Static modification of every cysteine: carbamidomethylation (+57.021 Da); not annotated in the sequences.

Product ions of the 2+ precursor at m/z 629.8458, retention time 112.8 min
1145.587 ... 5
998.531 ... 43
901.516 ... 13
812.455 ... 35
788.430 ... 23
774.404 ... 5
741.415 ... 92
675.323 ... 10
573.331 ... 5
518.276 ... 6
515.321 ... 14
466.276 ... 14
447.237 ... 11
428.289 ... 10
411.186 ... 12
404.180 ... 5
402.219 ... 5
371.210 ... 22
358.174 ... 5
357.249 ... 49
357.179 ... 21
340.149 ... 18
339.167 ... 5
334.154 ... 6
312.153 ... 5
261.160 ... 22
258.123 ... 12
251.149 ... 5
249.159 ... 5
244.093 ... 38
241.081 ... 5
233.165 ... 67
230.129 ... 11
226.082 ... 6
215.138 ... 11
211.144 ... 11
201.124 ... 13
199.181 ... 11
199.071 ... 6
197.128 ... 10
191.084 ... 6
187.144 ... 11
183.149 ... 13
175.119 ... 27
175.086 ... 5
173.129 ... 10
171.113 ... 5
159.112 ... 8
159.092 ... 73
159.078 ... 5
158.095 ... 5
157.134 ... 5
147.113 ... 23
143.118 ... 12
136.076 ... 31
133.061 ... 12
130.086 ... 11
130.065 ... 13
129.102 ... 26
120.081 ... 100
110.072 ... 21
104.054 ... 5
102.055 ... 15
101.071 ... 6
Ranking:
* IFWAPESAPLK | near certain
PTMs: none; Elemental formula: C62H91N13O15; Mass error: +1.0 ppm; Matched intensity: 61%; Bonds covered: 8 of 10; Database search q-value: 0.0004; Peptide ends: one end was not made by the enzyme; Order not shown by the fragments: P5-E6, P9-L10
Interpreted peaks:
102.06: immonium E
120.08: immonium F
129.10: y1-H2O
130.09: y1-NH3
147.11: y1
159.08: int(SA)
159.09: immonium W
183.15: int(PL-CO)
211.14: int(PL)
230.13: int(WA-CO)
233.17: a2
249.16: y5-H2O^2
258.12: int(WA)
261.16: b2
334.15: int(FW)
357.25: y3
371.21: y7^2
428.29: y4
447.24: b3
515.32: y5
518.28: b4
741.42: y7
812.46: y8
998.53: y9
1145.59: y10

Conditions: This one is from Homo sapiens. Conditions of this sample: material: tumor tissue; clinical group: adamantinomatous craniopharyngioma. Proteins were subjected to digestion with trypsin. Instrument = Q Exactive Plus; fragmentation = HCD.